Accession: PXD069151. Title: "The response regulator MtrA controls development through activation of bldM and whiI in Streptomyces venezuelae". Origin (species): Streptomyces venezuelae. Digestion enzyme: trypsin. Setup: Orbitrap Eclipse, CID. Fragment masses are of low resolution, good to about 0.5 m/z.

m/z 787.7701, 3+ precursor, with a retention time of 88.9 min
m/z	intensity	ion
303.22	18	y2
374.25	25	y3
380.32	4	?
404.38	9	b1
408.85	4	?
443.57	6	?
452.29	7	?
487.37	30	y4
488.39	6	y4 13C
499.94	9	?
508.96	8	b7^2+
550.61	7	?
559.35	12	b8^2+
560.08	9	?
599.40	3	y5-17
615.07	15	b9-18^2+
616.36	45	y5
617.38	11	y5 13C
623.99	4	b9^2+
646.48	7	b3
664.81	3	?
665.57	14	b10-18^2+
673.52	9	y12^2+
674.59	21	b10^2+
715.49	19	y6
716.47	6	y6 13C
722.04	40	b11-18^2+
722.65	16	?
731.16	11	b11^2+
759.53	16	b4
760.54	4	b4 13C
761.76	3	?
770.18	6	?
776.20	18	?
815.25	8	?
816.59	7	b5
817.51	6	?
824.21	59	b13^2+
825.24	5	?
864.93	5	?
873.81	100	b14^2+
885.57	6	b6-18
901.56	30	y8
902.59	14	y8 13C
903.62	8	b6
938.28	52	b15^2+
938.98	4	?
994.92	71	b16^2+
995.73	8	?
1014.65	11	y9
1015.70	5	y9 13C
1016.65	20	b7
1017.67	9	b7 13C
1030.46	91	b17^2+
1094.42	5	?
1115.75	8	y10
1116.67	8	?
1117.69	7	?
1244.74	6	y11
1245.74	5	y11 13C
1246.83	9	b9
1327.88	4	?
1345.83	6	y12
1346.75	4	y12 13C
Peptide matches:
1) (tmtpro)-VNQIGSLTETLDAVELAQR 99%
Modifications: a TMTpro tag on the N-terminus
Theoretical neutral mass: 2360.2872 Da
Mass error: +0.5 ppm
Share of listed intensity explained: 85%
Stretches of unproven order: N2-Q3, D12-A13, Q18-R19